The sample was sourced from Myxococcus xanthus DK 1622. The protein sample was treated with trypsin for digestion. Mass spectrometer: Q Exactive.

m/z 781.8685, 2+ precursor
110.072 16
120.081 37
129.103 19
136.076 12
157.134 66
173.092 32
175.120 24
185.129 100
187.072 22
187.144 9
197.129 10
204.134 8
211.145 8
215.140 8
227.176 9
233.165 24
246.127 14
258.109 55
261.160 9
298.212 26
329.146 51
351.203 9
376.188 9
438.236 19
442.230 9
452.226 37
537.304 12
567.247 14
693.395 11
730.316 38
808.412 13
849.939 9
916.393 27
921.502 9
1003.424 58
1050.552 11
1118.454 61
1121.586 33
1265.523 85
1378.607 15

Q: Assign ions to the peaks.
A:
m/z 175.120: y1 +R
m/z 452.226: y3 +NY
m/z 567.247: y4 +D
m/z 730.316: y5 +Y
m/z 916.393: y6 +W
m/z 1003.424: y7 +S
m/z 1118.454: y8 +D
m/z 1265.523: y9 +F
m/z 1378.607: y10 +I
m/z 185.129: b2 +AL
m/z 298.212: b3 +I
m/z 157.134: a2
m/z 227.176: internal LI
m/z 233.165: internal IF-CO
m/z 261.160: internal IF
m/z 376.188: internal IFD
m/z 120.081: imm(F)
m/z 136.076: imm(Y)

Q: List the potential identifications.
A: ALIFDSWYDNYR 0.99
Apparently also in the isolation window: DAAAIAEIDGVVSFGK [z=2] - b2 187.072, y2 204.134, b3 258.109, b4 329.146, y3 351.203, y4 438.236, b5 442.230, y5 537.304, y7 693.395, y9 921.502, y10 1050.552, y11 1121.586